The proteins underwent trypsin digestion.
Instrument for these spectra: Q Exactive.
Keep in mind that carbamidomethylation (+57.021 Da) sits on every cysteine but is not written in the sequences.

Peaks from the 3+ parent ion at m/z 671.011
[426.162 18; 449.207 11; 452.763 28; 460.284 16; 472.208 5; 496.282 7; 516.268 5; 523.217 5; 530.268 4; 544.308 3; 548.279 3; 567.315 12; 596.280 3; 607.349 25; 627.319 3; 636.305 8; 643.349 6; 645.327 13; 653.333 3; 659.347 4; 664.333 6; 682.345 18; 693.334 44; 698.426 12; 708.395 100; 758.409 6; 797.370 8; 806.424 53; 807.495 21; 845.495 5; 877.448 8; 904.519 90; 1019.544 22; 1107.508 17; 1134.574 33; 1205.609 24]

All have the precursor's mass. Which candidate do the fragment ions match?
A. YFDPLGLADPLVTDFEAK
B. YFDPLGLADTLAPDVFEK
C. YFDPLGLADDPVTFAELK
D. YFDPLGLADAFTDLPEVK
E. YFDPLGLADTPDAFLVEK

Option C, YFDPLGLADDPVTFAELK. Matching b and y ions: 9 for A, 9 for B, 15 for C, 9 for D and 9 for E.

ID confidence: confident, 99%
Matched peaks: [(426.162, "b3"), (449.207, "int TFAE"), (452.763, "y8^2+"), (460.284, "y4"), (523.217, "b4"), (567.315, "int PLGLAD"), (607.349, "y5"), (636.305, "b5"), (645.327, "int PVTFAE"), (693.334, "b6"), (708.395, "y6"), (806.424, "b7"), (877.448, "b8"), (904.519, "y8"), (1019.544, "y9"), (1107.508, "b10"), (1134.574, "y10"), (1205.609, "y11")]